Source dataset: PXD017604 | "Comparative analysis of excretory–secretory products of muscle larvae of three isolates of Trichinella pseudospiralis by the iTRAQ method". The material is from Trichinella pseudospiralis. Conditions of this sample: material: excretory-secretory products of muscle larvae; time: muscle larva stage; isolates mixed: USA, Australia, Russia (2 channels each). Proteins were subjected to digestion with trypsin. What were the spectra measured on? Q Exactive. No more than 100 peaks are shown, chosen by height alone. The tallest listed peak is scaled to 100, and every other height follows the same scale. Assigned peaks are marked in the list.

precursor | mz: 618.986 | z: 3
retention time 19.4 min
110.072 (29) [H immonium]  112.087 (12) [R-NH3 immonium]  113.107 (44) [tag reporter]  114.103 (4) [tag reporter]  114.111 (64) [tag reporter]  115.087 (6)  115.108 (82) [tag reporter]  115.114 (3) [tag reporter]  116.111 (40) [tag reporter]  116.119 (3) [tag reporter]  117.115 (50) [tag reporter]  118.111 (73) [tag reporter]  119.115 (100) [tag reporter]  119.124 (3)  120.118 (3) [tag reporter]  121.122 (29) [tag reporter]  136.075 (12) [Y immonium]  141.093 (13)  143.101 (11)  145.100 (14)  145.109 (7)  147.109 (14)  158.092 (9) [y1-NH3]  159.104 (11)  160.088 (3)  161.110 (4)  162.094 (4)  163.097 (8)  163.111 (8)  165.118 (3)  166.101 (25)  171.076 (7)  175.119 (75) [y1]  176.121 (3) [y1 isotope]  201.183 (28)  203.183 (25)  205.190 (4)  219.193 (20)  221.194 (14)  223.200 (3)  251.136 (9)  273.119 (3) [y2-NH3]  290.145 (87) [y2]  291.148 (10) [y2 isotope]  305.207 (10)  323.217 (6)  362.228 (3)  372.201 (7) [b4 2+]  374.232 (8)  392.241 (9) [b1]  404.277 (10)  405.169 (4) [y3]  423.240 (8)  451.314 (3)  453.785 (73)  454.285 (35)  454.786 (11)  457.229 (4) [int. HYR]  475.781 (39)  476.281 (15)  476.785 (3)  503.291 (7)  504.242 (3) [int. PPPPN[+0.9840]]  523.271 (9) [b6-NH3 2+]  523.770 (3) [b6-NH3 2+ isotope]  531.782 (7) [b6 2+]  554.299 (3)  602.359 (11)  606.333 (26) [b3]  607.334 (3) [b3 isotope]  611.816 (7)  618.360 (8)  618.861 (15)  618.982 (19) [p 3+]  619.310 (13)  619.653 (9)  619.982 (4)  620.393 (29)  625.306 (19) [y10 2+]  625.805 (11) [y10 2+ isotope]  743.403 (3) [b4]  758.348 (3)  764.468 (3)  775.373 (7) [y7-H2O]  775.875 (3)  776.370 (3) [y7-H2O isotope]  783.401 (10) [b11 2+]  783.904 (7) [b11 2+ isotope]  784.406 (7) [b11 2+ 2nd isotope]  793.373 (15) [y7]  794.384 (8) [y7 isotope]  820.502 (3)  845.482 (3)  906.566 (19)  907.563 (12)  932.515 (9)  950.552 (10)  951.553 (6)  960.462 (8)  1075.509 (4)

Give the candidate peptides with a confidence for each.
[+304.2054]-SVN[+0.9840]HYRPPPPN[+0.9840]DR
Chance of being right: 98%
Other candidates: none in contention

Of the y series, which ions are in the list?
y1, y2, y3, y7 and y10.